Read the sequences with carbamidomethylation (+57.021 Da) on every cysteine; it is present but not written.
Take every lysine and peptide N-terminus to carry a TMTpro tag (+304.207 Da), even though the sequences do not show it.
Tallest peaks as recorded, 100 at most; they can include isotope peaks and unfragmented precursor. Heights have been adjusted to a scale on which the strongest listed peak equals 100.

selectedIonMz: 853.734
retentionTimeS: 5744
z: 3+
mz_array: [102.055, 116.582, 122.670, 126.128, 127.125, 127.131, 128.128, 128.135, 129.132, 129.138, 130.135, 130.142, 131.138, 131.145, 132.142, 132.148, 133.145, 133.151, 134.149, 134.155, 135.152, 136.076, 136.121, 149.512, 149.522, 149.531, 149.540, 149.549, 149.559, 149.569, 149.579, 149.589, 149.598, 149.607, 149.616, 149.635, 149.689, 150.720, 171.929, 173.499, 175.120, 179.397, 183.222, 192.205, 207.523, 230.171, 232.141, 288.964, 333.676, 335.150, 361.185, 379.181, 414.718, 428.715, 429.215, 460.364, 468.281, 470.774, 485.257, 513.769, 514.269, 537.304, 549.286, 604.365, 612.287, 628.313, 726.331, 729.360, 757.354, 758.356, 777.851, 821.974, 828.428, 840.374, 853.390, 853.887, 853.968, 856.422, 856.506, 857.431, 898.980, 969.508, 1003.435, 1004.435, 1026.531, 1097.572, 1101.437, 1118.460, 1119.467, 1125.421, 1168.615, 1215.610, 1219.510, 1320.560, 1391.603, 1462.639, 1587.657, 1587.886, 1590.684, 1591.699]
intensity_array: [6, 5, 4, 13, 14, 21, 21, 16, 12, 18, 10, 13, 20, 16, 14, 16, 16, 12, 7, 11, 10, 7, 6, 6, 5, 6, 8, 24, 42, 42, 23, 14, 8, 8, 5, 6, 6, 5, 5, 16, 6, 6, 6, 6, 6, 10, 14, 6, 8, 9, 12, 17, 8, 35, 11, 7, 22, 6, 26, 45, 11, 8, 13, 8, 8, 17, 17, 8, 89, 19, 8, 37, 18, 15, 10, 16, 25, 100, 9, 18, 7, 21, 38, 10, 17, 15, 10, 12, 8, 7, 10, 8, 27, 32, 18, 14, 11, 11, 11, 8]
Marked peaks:
856.422 → b(4)
757.354 → b(3)
1003.435 → y(8)
1320.560 → y(11)
1219.510 → y(10)
468.281 → b(1)
128.128 → tag reporter
127.131 → tag reporter
969.508 → b(5)
131.138 → tag reporter
758.356 → b(3) iso1
828.428 → a(4)
857.431 → b(4) iso1
1391.603 → y(12)
129.138 → tag reporter
1026.531 → b(6)
726.331 → y(6)
628.313 → b(2)
128.135 → tag reporter
132.148 → tag reporter
131.145 → tag reporter
133.145 → tag reporter
840.374 → y(7)
1097.572 → b(7)
127.125 → tag reporter
232.141 → y(2)
132.142 → tag reporter
1462.639 → y(13)
126.128 → tag reporter
130.142 → tag reporter
129.132 → tag reporter
133.151 → tag reporter
1118.460 → y(9)
361.185 → y(3)
134.155 → tag reporter
1590.684 → y(15)
135.152 → tag reporter
130.135 → tag reporter
1168.615 → b(8)
1004.435 → y(8) iso1
1101.437 → y(9)-NH3
1591.699 → y(15) iso1
612.287 → y(5)
729.360 → a(3)
1119.467 → y(9) iso1
136.076 → Imm-Y
134.149 → tag reporter
102.055 → Imm-E
175.120 → y(1)
First choice: YCEVLGAAATTDYNNNHEGR
Match probability: 0.99
Mods: only the fixed ones
Elemental formula: C101[13C]7H164N30[15N]2O38S
Calculated mass: 2558.1781 Da
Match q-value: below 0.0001
Protein match: Large proline-rich protein BAG6 (Bag6, Q9Z1R2)
Protein positions: 298-317
Species: Mus musculus
Measured neutral mass: 2558.180 Da
Residues whose order the peaks leave open: N16-H17

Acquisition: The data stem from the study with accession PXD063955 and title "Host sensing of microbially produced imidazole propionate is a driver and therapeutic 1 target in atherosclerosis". This one is from Mus musculus. For digestion, trypsin was used. The peptide ions were fragmented by HCD; the mass spectrometer was Orbitrap Fusion.